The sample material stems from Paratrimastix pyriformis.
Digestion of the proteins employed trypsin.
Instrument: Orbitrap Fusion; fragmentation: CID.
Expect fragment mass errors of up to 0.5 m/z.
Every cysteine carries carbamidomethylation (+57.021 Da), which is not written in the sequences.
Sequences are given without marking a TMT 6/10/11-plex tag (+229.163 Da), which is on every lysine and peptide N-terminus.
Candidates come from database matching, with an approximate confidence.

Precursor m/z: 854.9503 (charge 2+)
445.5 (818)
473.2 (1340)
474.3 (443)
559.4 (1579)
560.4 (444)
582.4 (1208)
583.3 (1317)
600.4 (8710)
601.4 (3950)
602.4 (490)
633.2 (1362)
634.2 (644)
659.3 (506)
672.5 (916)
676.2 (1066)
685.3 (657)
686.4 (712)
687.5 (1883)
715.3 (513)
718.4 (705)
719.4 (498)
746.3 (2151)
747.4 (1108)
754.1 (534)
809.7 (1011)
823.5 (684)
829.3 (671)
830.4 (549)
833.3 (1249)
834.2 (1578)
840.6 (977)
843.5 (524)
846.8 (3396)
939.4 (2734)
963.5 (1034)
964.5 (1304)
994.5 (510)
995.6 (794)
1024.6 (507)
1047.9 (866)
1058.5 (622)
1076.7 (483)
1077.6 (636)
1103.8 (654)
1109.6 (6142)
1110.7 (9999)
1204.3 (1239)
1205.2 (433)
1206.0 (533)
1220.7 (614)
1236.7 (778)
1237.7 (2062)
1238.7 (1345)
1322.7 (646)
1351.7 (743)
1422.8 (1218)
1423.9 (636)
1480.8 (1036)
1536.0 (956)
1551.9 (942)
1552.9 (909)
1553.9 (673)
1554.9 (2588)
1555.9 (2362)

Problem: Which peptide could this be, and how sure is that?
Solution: {"GGECITFDQLALR": "99%"}

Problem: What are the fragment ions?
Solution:
  445.5 a3
  473.2 b3
  474.3 b3 13C
  582.4 y5-18
  583.3 y5-17
  600.4 y5
  601.4 y5 13C
  633.2 b4
  634.2 b4 13C
  715.3 y6
  718.4 a5
  746.3 b5
  747.4 b5 13C
  829.3 b6-18
  963.5 y8
  994.5 b7
  1058.5 y9-18
  1076.7 y9
  1109.6 b8
  1220.7 b9-17
  1236.7 y10
  1237.7 b9
  1238.7 b9 13C
  1322.7 a10
  1422.8 y12
  1423.9 y12 13C

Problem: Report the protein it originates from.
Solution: 60S ribosomal protein L18-2 (PAPYR_6502, A0ABQ8UIS3), residues 193 to 205.